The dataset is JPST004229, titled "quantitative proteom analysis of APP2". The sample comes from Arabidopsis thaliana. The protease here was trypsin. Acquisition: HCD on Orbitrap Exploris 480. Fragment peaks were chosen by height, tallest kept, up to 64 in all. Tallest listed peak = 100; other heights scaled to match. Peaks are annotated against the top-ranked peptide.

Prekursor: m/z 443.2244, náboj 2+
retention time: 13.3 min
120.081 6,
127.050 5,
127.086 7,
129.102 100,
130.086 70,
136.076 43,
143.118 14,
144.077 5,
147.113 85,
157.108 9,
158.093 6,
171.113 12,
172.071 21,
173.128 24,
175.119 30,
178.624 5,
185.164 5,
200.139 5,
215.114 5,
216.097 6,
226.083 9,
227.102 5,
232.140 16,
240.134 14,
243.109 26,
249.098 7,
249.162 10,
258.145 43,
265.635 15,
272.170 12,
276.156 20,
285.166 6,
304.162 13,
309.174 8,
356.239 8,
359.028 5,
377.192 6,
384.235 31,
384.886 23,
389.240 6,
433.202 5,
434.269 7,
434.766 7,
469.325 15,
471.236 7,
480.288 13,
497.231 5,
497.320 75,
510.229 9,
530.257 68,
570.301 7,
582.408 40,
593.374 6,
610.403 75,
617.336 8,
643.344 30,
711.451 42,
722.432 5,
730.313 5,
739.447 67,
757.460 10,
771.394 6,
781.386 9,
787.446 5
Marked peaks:
- y1, 175.119
- y2, 304.162
- y3, 433.202
- y4, 530.257
- y4²⁺, 265.635
- y5, 643.344
- y7, 771.394
- b2, 172.071
- b3, 243.109
- y1-H2O, 157.108
- y1-NH3, 158.093
- y7-H2O²⁺, 377.192
- b3-NH3, 226.083
- a2, 144.077
- a3, 215.114
Rank 1: NGALPEER
Match confidence: confident
Runners-up: none found
Modifications: none; Elemental formula: C36H60N12O14; Monoisotopic mass: 884.4352 Da; Intensity explained: 20%; Bonds covered: 7 of 7; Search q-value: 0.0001; Residues the ladder does not order: none